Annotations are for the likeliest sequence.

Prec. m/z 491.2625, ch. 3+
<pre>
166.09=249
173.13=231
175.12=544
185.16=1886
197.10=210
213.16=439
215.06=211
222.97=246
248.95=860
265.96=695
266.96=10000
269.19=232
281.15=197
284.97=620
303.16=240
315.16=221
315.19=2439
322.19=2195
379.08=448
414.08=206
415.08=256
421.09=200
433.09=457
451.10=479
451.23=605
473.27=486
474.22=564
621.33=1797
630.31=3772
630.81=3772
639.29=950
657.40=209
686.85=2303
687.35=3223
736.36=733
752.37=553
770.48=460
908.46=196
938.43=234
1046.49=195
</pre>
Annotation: 175.12 is y1 +R, 322.19 is y2 +F, 451.23 is y3 +E, 621.33 is y5 +GI, 736.36 is y6 +D, 1046.49 is y8 +FY, 630.31 is y10(2+) +GR, 686.85 is y11(2+) +L, 213.16 is b2 +VL, 908.46 is b8, 185.16 is a2, 630.81 is y10(2+) M+1, 687.35 is y11(2+) M+1
Peptide matches:
1. VLGRFYDGIEFR	99%
PTMs: none | Theoretical neutral mass: 1470.7619 Da | Backbone bonds with an ion: 9 of 11 | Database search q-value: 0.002 | Precursor neutral mass: 1470.766 Da | Stretches of unproven order: G3-R4, F5-Y6

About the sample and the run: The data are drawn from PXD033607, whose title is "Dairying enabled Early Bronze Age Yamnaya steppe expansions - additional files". Experimental condition: organism: Homo sapiens; material: dental calculus. Protease used: trypsin. Acquisition details: instrument Q Exactive HF, fragmentation HCD.